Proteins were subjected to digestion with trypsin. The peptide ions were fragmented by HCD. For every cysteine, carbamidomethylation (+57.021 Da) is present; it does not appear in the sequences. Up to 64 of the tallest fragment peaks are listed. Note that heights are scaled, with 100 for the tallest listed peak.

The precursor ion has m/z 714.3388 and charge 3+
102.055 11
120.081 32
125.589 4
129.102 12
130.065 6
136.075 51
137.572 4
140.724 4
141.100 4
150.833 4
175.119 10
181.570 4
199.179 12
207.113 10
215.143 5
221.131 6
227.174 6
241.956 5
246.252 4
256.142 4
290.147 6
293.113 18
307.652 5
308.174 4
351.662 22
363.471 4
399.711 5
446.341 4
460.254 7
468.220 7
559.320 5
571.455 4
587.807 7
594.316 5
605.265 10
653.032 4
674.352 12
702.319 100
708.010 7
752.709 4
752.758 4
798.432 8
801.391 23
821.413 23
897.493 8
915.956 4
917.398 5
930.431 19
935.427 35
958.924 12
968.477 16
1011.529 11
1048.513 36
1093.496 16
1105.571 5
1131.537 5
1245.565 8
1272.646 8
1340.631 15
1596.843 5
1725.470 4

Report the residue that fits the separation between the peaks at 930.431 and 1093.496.
Taking the difference yields 163.065, in agreement with tyrosine (Y), residue mass 163.063.

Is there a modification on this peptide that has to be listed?
Yes, as follows: acetylation on the N-terminus.

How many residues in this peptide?
It has 16 residues.

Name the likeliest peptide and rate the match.
1. [Acetyl]-KQLCSFEIYEVPWEDR, 99%

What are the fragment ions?
imm E 102.055; imm F 120.081; imm Y 136.075; y1+ 175.119; y2+ 290.147; internal-YE 293.113; y5++ 351.662; b7++ 468.220; y4+ 605.265; y5+ 702.319; y6+ 801.391; y7+ 930.431; b7+ 935.427; b8+ 1048.513; y8+ 1093.496; b10+ 1340.631

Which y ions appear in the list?
y1, y2, y4, y5, y6, y7 and y8.

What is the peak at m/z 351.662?
Ion: y5++. m/z: 351.662. Corresponds to the last 5 residues (PWEDR), charge 2+.

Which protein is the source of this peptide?
Cystatin-S (CST4, P01036), residues 115 to 130.